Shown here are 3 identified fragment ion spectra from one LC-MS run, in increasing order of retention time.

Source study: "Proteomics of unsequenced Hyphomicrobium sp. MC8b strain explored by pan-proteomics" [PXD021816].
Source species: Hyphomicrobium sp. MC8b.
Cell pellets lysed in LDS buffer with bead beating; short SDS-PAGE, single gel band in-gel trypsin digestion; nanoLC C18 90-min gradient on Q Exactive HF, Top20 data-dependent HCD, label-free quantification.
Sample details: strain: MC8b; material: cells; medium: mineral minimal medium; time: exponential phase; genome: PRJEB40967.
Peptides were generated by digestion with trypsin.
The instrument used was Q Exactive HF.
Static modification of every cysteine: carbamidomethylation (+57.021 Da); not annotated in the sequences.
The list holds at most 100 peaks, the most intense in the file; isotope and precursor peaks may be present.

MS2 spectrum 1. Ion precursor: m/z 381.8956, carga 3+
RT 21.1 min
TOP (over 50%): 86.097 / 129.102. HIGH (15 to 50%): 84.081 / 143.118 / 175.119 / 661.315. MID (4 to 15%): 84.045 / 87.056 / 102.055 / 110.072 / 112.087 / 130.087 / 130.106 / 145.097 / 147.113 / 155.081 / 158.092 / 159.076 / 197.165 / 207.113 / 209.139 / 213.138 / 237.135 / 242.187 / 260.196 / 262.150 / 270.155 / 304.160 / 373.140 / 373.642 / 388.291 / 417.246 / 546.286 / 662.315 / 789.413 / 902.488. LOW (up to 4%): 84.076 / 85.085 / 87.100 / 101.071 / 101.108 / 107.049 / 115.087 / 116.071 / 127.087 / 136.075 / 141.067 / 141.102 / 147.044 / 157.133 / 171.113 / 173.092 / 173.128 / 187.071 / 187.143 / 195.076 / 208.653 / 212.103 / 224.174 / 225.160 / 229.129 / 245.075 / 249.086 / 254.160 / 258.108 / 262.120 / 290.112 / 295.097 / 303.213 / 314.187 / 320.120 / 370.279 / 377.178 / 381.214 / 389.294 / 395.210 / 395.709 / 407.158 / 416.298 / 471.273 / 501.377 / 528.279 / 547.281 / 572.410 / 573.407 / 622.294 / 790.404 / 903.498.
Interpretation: KIIADLEVSR (good, 90%)
Precursor mass error: -0.8 ppm
Explained intensity: 36%
Bond coverage: 4 of 9
Order not fixed by the main ion series: K1-I2, A4-V8
What each peak is: imm(L/I) (86.097), imm(K-NH3) (84.081), y1 (175.119), y7 (789.413), imm(E-H2O) (84.045), imm(E) (102.055), b2 (242.187), y2 (262.150), y8 (902.488), imm(R-NH3) (112.087), y1-NH3 (158.092), imm(K-NH3)+i (85.085), y7²⁺ (395.210), a1 (101.108), y8+i (903.498), y7²⁺+i (395.709), b2-H2O (224.174), b2-NH3 (225.160), imm(L/I)+i (87.100)

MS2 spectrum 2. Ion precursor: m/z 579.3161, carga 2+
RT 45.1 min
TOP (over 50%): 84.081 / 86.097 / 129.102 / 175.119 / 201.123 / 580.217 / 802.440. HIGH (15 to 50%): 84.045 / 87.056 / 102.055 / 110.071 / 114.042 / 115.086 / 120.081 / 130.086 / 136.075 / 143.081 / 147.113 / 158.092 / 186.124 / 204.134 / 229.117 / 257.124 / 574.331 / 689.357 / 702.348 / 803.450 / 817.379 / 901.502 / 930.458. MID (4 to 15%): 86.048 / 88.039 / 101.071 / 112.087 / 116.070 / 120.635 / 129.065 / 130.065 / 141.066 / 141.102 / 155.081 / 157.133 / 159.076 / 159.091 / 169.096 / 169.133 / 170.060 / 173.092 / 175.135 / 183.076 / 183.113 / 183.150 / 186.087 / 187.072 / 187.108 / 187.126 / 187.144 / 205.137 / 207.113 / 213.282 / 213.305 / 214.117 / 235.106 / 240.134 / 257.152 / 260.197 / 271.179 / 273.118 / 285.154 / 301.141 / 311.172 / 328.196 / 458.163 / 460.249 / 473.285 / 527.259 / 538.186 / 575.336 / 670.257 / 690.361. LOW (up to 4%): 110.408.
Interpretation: AANVLDTANLR (firm, 99%)
Precursor mass error: -2.1 ppm
Explained intensity: 39%
Bond coverage: 7 of 10
Order not fixed by the main ion series: A8-L10
What each peak is: imm(L/I) (86.097), y1 (175.119), y7 (802.440), b3 (257.124), y5 (574.331), y6 (689.357), imm(N) (87.056), b2 (143.081), a2 (115.086), y7+i (803.450), y1-NH3 (158.092), y8 (901.502), imm(R-NH3) (112.087), internal ANV (285.154), y6+i (690.361), y5+i (575.336), imm(D) (88.039), y2-NH3 (271.179), y4 (473.285)

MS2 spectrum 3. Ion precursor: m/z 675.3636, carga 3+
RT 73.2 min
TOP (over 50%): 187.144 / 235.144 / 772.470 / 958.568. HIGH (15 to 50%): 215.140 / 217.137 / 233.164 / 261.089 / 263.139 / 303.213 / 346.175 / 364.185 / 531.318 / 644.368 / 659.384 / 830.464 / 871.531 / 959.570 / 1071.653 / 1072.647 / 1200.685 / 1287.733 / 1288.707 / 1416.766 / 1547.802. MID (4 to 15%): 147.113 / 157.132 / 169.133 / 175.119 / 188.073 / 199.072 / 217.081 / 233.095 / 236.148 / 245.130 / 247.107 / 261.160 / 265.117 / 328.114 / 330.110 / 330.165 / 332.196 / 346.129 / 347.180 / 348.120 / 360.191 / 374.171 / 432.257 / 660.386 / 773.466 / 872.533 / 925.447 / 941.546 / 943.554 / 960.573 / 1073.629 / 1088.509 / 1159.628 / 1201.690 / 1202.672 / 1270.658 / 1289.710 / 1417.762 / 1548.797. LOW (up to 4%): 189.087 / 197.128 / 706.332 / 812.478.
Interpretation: VYTLMESEISVLQVERK (firm, 99%)
Precursor mass error: +1.5 ppm
Explained intensity: 81%
Bond coverage: 15 of 16
Order not fixed by the main ion series: V1-Y2
What each peak is: y8 (958.568), a2 (235.144), internal TL-CO (187.144), y6 (772.470), y8+i (959.570), y9 (1071.653), y11 (1287.733), internal TL (215.140), b3-H2O (346.175), b2 (263.139), y12 (1416.766), y5 (659.384), y7 (871.531), y4 (531.318), internal ME (261.089), b3 (364.185), y11²⁺ (644.368), y13 (1547.802), y10 (1200.685), y2 (303.213), y6+i (773.466), internal ES (217.081), y13+i (1548.797), y12+i (1417.762), y7+i (872.533), y3 (432.257), internal YT-H2O (247.107), internal MES (348.120), a2+i (236.148), y5+i (660.386), internal ME-CO (233.095), y10+i (1201.690), y8+2i (960.573), internal SEI (330.165), internal ES-H2O (199.072), internal MES-H2O (330.110), internal YT (265.117), y8-NH3 (941.546), b3-H2O+i (347.180), y1 (147.113), b2-H2O (245.130), internal ES-CO (189.087), internal TL-H2O (197.128)